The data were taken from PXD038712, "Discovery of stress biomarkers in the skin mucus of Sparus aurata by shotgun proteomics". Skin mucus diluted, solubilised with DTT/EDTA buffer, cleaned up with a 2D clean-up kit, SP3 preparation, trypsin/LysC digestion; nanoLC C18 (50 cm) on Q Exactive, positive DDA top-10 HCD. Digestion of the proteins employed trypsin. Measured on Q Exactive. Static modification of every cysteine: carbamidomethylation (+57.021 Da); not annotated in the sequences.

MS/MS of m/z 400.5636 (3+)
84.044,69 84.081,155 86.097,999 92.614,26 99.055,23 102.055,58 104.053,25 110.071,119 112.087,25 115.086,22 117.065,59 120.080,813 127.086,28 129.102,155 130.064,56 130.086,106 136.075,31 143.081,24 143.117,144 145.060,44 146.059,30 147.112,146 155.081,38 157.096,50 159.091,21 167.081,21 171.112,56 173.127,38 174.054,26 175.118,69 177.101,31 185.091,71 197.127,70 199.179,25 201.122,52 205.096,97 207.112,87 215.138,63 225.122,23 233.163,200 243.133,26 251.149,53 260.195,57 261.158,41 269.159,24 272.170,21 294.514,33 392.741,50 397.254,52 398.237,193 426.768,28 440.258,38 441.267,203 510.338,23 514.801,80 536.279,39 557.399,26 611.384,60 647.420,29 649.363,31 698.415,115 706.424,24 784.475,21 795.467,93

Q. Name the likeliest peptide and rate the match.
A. LFGSPSTLHLK (prob. 99%)

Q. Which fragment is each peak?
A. {"84.081": "Imm-K-NH3", "86.097": "Imm-L/I", "110.071": "Imm-H", "117.065": "internal GS-CO", "120.080": "Imm-F", "129.102": "y1-H2O", "130.086": "y1-NH3", "145.060": "internal GS", "147.112": "y1", "157.096": "internal SP-CO", "167.081": "internal SP-H2O", "177.101": "internal FG-CO", "185.091": "internal SP", "197.127": "internal TL-H2O", "205.096": "internal FG", "215.138": "internal TL", "233.163": "a2", "251.149": "internal LH", "260.195": "y2", "261.158": "b2", "397.254": "y3", "398.237": "y7²⁺", "510.338": "y4", "536.279": "internal PSTLH", "611.384": "y5", "649.363": "internal PSTLHL", "698.415": "y6", "795.467": "y7"}

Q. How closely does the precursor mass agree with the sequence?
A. A theoretical m/z of 400.5643 puts the error at -1.7 ppm.

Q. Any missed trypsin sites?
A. The peptide contains none.

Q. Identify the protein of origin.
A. Tubulin-specific chaperone C (TBCC, A0A671X8M0), residues 212 to 222.

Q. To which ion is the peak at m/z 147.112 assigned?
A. m/z 147.112 is labelled y1, which refers to the last residue (K), charge 1+.